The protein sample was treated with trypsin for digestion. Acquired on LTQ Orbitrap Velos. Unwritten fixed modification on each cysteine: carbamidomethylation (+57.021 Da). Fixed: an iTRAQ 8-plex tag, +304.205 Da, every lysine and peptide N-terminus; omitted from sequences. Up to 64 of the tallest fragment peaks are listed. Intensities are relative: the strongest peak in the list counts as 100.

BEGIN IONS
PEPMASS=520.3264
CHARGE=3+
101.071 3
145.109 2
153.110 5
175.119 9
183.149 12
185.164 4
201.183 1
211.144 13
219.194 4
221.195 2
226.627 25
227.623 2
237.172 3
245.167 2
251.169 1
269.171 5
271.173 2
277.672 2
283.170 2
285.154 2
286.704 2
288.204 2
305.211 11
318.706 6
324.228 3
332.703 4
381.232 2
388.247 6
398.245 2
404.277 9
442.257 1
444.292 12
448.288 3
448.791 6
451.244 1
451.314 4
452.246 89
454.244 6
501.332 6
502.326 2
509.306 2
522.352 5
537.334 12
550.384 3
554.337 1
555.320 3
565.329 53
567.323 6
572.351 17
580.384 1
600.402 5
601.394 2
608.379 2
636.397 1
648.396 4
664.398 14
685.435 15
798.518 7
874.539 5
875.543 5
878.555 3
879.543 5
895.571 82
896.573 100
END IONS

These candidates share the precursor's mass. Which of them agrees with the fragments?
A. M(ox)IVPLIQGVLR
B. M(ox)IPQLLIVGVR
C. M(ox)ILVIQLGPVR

Option A.

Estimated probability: 99%
Fragment assignments:
imm. Q 101.071
y1 175.119
int(PL-CO) 183.149
int(PL) 211.144
y2-NH3 271.173
int(QGV) 285.154
y2 288.204
intact tag 305.211
int(PLI) 324.228
y4 444.292
y8 2+ 448.288
b1 452.246
b2-CH4SO 501.332
int(PLIQG) 509.306
a2 537.334
y5-NH3 555.320
b2 565.329
y5 572.351
b3-CH4SO 600.402
int(PLIQGV) 608.379
a3 636.397
b3 664.398
y6 685.435
y7 798.518
b5 874.539
b5 isotope 875.543
y8-NH3 878.555
y8 895.571